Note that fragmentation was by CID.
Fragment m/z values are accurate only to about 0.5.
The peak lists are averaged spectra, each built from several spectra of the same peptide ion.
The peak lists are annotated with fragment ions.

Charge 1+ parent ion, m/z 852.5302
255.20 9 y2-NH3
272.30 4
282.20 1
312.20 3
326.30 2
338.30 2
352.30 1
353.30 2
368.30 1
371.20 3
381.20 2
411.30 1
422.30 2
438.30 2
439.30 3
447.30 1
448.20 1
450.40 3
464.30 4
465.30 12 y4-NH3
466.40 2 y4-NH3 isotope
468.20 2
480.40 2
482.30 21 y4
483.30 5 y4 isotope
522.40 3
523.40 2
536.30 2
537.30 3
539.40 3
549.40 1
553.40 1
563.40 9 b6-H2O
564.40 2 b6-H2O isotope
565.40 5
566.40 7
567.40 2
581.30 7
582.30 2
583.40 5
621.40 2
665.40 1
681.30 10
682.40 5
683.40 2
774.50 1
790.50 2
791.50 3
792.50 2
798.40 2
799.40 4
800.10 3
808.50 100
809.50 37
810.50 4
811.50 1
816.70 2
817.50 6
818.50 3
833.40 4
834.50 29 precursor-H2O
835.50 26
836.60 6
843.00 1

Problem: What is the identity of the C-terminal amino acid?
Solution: R, arginine.

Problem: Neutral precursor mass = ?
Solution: 851.523 Da, where the mass equals 1 times (m/z − 1.00728).

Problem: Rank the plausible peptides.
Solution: AVVTPLPR
Estimated probability: 99%

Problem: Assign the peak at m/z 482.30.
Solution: The peak at m/z 482.30 is assigned to y4, which represents the last 4 residues (PLPR), charge 1+.

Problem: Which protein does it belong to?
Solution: Outer membrane protein assembly factor BamA (bamA, P0A940), residues 153 to 160.